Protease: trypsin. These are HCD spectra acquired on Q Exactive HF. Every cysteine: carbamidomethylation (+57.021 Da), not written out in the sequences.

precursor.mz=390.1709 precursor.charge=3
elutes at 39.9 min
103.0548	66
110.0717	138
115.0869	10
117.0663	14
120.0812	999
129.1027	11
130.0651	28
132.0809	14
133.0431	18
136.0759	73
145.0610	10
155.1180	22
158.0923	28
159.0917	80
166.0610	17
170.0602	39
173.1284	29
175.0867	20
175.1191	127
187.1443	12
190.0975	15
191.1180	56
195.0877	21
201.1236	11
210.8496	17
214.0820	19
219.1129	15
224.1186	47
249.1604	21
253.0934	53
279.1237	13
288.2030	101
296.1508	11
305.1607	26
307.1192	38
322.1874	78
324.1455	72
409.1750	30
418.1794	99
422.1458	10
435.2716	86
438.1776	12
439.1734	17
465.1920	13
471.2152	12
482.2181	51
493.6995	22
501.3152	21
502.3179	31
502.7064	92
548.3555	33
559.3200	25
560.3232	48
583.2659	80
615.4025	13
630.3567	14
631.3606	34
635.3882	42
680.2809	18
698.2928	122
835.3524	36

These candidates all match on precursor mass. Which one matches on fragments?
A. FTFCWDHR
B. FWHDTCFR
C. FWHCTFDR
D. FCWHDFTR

B. Matching the b and y ions to the spectrum gives 1 for A, 8 for B, 6 for C and 1 for D.

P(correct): 99%
Peak identities: 175.1191 = y1 +R, 322.1874 = y2 +F, 482.2181 = y3 +C, 583.2659 = y4 +T, 698.2928 = y5 +D, 835.3524 = y6 +H, 418.1794 = y6 2+, 279.1237 = y6 3+, 471.2152 = b3 +FWH, 158.0923 = y1-NH3, 305.1607 = y2-NH3, 465.1920 = y3-NH3, 680.2809 = y5-H2O, 409.1750 = y6-H2O 2+, 502.7064 = y7-NH3 2+, 253.0934 = internal-HD, 296.1508 = internal-WH-CO, 324.1455 = internal-WH, 439.1734 = internal-WHD, 110.0717 = H immonium, 120.0812 = F immonium, 133.0431 = C(cam) immonium, 159.0917 = W immonium